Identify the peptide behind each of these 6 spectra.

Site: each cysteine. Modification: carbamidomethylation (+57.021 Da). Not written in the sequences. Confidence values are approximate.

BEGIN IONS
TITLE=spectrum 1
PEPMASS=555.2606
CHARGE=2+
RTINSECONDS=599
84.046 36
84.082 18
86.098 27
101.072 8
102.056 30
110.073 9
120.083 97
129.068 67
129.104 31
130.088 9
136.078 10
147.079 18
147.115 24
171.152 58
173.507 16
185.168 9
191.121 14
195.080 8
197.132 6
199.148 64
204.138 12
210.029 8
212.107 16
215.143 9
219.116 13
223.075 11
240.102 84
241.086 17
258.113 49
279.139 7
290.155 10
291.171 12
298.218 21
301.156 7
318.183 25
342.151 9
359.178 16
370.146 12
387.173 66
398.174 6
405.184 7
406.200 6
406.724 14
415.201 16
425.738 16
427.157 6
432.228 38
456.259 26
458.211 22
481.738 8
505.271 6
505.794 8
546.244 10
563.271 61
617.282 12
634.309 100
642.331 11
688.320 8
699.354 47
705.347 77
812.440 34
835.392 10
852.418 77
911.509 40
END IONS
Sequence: EQFAAMNNGK
Match confidence: 99%
Bonds covered: 8 of 9
Protein match: Tryptophan synthase (TRP5, P00931)
Peak identities:
ion	m/z
y1	147.12
y2	204.14
y3	318.18
y4	432.23
y5	563.27
y6	634.31
y7	705.35
y8	852.42
b2	258.11
b3	405.18
y1-H2O	129.10
y1-NH3	130.09
y3-NH3	301.16
y4-NH3	415.20
y5-NH3	546.24
y6-NH3	617.28
y7-NH3	688.32
y8-NH3	835.39
b2-H2O	240.10
b2-NH3	241.09
b3-H2O	387.17
b4-H2O	458.21
a1	102.06
FA-CO internal	191.12
FA internal	219.12
FAA internal	290.16
imm(E-H2O)	84.05
imm(K-NH3)	84.08
imm(Q)	101.07
imm(F)	120.08

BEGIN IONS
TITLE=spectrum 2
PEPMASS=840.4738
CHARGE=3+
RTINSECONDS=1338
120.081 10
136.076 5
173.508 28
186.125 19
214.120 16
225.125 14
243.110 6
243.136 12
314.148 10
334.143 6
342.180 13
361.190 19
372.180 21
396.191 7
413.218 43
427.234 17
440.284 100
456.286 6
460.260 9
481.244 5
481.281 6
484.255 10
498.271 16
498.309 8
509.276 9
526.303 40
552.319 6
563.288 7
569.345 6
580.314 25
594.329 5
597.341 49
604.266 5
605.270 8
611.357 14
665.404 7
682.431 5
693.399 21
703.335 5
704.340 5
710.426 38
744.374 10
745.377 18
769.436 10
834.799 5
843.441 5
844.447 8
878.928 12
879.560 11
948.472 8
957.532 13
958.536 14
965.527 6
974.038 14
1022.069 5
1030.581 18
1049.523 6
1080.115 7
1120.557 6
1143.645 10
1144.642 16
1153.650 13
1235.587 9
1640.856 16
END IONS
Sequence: NVFVIGATNRPDQIDPAILRPGR
Match confidence: 90%
Bonds covered: 6 of 22
Protein match: Cell division control protein 48 (CDC48, P25694)
Peak identities:
ion	m/z
y8	879.56
y8^2+	440.28
y18^2+	974.04
y19^2+	1030.58
y20^2+	1080.12
y21^2+	1153.65
y21^3+	769.44
b2	214.12
b3	361.19
b4	460.26
b15	1640.86
b21^2+	1144.64
y18-NH3^2+	965.53
y19-NH3^2+	1022.07
a2	186.13
prec-NH3^3+	834.80
imm(F)	120.08

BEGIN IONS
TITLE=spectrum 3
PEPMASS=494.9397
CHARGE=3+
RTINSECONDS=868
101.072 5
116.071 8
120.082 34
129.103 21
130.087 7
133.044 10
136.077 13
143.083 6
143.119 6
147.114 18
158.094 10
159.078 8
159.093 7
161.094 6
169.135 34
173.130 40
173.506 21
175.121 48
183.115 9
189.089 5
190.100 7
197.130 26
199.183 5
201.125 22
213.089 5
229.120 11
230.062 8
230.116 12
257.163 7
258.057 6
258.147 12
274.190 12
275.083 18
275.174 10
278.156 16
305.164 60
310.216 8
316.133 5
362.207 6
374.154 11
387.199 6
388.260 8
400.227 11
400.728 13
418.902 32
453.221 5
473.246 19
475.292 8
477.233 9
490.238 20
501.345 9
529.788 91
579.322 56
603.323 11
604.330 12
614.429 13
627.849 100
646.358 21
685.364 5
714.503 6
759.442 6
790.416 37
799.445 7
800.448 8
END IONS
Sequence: LDPVIGRDEEIAR
Match confidence: 99%
Bonds covered: 6 of 12
Protein match: Heat shock protein 78, mitochondrial (HSP78, P33416)
Peak identities:
ion	m/z
y1	175.12
y8^2+	473.25
y9^2+	529.79
y10^2+	579.32
y11^2+	627.85
y11^3+	418.90
y12^2+	685.36
b2	229.12
y1-NH3	158.09
a2	201.13
PVI internal	310.22

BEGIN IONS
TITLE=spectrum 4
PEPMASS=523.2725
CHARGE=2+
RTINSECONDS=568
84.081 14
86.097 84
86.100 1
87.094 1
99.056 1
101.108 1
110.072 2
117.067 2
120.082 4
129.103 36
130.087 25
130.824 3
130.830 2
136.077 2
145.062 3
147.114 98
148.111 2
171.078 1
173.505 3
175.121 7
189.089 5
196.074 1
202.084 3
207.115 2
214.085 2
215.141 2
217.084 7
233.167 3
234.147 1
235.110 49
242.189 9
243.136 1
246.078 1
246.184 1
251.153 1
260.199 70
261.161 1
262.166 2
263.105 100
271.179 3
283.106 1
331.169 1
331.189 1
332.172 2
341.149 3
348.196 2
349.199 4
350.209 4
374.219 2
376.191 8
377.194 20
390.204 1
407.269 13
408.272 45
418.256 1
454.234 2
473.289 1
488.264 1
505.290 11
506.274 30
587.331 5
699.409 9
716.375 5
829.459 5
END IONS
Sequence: SELENVQAR
Match confidence: 99%
Bonds covered: 6 of 8
Protein match: Periodic tryptophan protein 1 (PWP1, P21304)
Peak identities:
ion	m/z
y1	175.12
y3	374.22
y4	473.29
y5	587.33
y6	716.38
y7	829.46
b2	217.08
a2	189.09
imm(L/I)	86.10

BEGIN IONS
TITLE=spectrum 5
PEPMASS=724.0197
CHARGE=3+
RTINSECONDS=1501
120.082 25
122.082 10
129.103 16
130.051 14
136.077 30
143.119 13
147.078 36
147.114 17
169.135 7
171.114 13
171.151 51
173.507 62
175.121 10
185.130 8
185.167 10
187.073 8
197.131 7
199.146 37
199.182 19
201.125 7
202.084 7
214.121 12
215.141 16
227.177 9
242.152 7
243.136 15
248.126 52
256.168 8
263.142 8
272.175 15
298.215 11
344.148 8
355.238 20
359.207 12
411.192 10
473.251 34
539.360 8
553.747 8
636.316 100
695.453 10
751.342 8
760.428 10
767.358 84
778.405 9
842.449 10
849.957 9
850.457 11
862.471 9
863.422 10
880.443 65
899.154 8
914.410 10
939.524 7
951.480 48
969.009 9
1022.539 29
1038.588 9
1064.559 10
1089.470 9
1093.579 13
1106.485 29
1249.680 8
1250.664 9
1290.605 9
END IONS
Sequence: VNSSGPGSSFGELALMYNSPR
Match confidence: 99%
Bonds covered: 11 of 20
Protein match: cAMP-dependent protein kinase regulatory subunit (BCY1, P07278)
Peak identities:
ion	m/z
y1	175.12
y2	272.18
y3	359.21
y4	473.25
y5	636.32
y6	767.36
y7	880.44
y8	951.48
y9	1064.56
y16^2+	863.42
b2	214.12
b12	1106.49
b14	1290.61
LA internal	185.13
GE internal	187.07
NS internal	202.08
EL-CO internal	215.14
EL internal	243.14
LAL internal	298.22
imm(F)	120.08
imm(Y)	136.08

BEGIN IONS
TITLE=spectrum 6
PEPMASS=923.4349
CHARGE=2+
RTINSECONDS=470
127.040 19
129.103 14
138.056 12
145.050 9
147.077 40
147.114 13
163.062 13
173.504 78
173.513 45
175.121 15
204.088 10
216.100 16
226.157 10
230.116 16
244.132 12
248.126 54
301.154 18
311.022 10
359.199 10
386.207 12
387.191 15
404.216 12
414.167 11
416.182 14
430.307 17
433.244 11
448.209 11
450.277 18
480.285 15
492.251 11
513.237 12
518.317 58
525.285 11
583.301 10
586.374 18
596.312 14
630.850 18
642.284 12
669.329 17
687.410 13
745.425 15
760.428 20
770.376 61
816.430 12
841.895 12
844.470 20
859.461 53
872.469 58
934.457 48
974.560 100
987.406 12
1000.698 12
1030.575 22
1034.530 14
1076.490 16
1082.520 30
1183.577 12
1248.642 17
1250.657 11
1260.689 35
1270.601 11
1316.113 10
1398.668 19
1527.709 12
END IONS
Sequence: KPENAETPSQTSQEATQ
Match confidence: 99%
Bonds covered: 10 of 16
Protein match: Sterol 24-C-methyltransferase ERG6 (ERG6, P25087)
Peak identities:
ion	m/z
y1	147.08
y2	248.13
y4	448.21
y10	1076.49
b2	226.16
b6	669.33
b7	770.38
b10	1082.52
b11	1183.58
b12	1270.60
b13	1398.67
b14	1527.71
y2-H2O	230.12
y3-H2O	301.15
b16-NH3^2+	841.90
NAET internal	416.18
PENAET internal	642.28

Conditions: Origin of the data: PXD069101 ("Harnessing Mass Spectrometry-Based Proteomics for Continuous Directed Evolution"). Source organism: Saccharomyces cerevisiae. The digest was prepared with trypsin. MS2 fragmentation method: HCD.